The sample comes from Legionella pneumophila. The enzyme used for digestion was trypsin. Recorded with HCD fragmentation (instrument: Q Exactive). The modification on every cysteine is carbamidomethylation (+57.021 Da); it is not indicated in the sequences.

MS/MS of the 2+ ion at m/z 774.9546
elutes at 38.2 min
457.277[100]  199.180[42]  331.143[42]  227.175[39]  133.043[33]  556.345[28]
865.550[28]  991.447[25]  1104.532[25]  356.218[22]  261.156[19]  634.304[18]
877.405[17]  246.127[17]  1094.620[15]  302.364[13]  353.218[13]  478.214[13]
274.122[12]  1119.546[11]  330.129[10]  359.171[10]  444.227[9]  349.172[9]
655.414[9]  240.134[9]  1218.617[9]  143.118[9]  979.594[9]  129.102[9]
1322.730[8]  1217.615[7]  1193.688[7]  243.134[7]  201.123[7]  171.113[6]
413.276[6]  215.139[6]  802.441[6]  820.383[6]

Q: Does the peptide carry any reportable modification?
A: No, none to report.

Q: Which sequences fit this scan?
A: LLEVDNPLVVPVNK
ID confidence: 99%

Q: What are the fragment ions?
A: 129.10: y1-H2O, 199.18: a2, 215.14: int. LE-CO, 227.18: b2, 243.13: int. LE, 261.16: y2, 356.22: b3, 457.28: y4, 556.35: y5, 655.41: y6, 865.55: y8, 979.59: y9, 1094.62: y10, 1193.69: y11, 1322.73: y12

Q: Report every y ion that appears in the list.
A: y2, y4, y5, y6, y8, y9, y10, y11 and y12.